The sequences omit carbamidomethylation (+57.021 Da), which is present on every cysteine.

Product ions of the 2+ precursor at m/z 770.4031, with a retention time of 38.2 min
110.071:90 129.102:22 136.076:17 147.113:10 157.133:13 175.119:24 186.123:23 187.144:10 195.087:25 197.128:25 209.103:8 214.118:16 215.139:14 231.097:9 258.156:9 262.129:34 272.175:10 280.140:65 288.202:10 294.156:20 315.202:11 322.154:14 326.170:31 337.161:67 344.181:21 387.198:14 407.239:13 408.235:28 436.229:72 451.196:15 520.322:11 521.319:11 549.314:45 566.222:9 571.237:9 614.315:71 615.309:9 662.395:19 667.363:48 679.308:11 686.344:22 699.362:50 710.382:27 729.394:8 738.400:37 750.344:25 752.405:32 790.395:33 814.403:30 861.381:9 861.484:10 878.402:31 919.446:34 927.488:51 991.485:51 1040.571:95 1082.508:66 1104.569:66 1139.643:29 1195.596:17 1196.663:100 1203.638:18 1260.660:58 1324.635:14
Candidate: AAHGVLLQALDEM(+15.99)R (99%)
Calculated mass: 1538.7875 Da; Error: +2.7 ppm; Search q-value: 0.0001; Protein: Immunity-related GTPase family Q protein (IRGQ, Q8WZA9); Location: 596-609; Residues whose order the peaks leave open: none
Marked peaks:
- 1196.66: y11-CH4SO
- 1040.57: y9-CH4SO
- 110.07: immonium H
- 436.23: b5
- 337.16: b4
- 1104.57: y9
- 280.14: b3
- 1260.66: y11
- 991.49: y8
- 927.49: y8-CH4SO
- 699.36: y12++
- 667.36: y12-CH4SO++
- 549.31: b6
- 738.40: prec-CH4SO++
- 262.13: b3-H2O
- 878.40: y7
- 814.40: y7-CH4SO
- 1139.64: y10-CH4SO
- 408.24: a5
- 195.09: int HG
- 750.34: y6
- 175.12: y1
- 686.34: y6-CH4SO
- 294.16: int HGV
- 662.40: b7
- 1203.64: y10
- 451.20: y3
- 387.20: y3-CH4SO
- 322.15: y2
- 407.24: int HGVL
- 521.32: a6
- 679.31: y5
- 861.48: b9
- 615.31: y5-CH4SO
- 566.22: y4
- 258.16: y2-CH4SO
- 861.38: y7-NH3
- 209.10: int AH

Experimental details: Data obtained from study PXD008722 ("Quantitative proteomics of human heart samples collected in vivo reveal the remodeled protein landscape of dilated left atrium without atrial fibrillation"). Derived from Homo sapiens. Sample details: material: right atrium biopsy; clinical group: mitral valve regurgitation; fraction: 12. Cleavage enzyme: trypsin. Acquired on Q Exactive with HCD.